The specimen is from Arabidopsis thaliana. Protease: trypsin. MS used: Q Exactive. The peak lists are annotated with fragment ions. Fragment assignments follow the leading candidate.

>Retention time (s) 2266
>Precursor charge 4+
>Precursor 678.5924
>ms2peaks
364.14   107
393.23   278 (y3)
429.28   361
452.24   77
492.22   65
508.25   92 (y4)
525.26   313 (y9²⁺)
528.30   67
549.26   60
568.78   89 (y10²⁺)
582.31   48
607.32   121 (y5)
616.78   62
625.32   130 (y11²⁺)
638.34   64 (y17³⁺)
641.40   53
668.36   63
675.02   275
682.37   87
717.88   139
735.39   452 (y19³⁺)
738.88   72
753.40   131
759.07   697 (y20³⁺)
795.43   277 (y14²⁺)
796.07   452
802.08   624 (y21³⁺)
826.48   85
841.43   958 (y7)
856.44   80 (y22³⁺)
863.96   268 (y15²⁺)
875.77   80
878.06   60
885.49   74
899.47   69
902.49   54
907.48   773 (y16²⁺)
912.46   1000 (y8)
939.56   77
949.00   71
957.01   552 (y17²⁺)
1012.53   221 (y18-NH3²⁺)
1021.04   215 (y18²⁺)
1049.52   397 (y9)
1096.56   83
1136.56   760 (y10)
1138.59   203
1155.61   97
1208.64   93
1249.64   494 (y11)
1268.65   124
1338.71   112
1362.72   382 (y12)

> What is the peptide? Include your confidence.
1) SGYEAYQVSHNLLLSHAYAVDAFR: very strong

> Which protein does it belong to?
Beta-D-glucopyranosyl abscisate beta-glucosidase (BGLU18, Q9SE50), residues 242 to 265; number of other genes with the same peptide: 2.